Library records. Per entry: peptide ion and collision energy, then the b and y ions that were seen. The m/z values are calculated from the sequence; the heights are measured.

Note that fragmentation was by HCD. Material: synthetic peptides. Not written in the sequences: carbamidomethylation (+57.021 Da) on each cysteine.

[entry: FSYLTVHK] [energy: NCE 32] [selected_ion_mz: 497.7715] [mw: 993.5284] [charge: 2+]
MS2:
147.11 15 y1;
235.11 45 b2;
284.17 100 y2;
380.72 10 y6++;
383.24 23 y3;
398.17 6 b3;
424.24 16 y7++;
484.29 67 y4;
597.37 84 y5;
760.44 89 y6;
847.47 83 y7

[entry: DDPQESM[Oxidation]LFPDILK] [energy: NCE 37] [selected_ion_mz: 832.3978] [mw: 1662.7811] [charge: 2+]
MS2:
147.11 25 y1;
231.06 5 b2;
260.20 32 y2;
328.11 6 b3;
373.28 20 y3;
456.17 6 b4;
488.31 7 y4;
585.22 5 b5;
585.36 100 y5;
672.25 2 b6;
717.37 3 y12++;
732.43 27 y6;
819.28 2 b7;
845.51 10 y7;
932.37 2 b8;
992.55 3 y8;
1079.58 8 y9;
1208.62 7 y10;
1336.68 2 y11

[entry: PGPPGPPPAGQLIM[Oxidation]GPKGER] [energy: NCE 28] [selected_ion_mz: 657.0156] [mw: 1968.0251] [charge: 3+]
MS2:
155.08 42 b2;
175.12 6 y1;
252.13 18 b3;
349.19 12 b4;
395.70 5 y7++;
406.21 22 b5;
452.24 3 y8++;
503.26 5 b6;
600.31 8 b7;
601.32 4 y11++;
643.35 11 y6;
685.37 4 y13++;
733.89 15 y14++;
782.42 43 y15++;
790.39 12 y7;
810.93 20 y16++;
859.46 100 y17++;
903.47 5 y8;
907.98 5 y18++;
936.49 11 y19++;
953.48 7 b11